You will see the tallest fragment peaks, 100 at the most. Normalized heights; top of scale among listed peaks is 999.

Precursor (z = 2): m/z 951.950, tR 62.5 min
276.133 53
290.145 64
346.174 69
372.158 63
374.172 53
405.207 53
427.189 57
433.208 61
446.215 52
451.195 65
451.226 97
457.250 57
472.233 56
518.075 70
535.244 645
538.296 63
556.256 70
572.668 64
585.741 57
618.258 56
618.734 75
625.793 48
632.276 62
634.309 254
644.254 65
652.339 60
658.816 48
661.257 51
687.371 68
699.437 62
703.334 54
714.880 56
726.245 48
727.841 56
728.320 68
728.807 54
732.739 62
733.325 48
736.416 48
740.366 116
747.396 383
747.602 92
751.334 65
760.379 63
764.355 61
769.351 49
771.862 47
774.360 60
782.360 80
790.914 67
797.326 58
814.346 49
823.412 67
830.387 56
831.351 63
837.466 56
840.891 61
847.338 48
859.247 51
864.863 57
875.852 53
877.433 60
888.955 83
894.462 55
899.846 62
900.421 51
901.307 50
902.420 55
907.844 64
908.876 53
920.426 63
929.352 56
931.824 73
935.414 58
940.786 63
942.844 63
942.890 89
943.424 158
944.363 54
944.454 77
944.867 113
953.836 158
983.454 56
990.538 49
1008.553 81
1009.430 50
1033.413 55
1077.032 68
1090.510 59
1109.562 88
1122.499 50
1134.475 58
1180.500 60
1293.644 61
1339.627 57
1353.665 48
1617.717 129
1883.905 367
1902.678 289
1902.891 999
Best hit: VTYSC(cam)NGNLFLVGSSER
How sure: fairly high, 90%
Not ruled out: -
Modified residues: carbamidomethylation on C5 | Bond coverage: 6 of 16 | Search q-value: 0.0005 | Protein match: C3/C5 convertase (LOC116064868, A0A8C9YEC5) | Observed mass: 1901.885 Da | Order not shown by the fragments: T2-S4, C5-L9, G13-R17
Peaks accounted for:
346.174 → b3-H2O
374.172 → y3-NH3
433.208 → b4-H2O
451.226 → b4
535.244 → y5
634.309 → y6
747.396 → y7
877.433 → y8-NH3
894.462 → y8
902.420 → y16(2+)
943.424 → parent-NH3(2+)
990.538 → y9-NH3
1009.430 → b9
1902.891 → parent

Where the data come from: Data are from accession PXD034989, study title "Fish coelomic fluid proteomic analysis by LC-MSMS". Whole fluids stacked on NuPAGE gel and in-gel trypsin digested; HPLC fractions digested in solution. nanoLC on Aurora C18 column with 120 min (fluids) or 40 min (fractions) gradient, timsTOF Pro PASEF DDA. Digestion enzyme: trypsin. Mass spectrometer used: timsTOF Pro.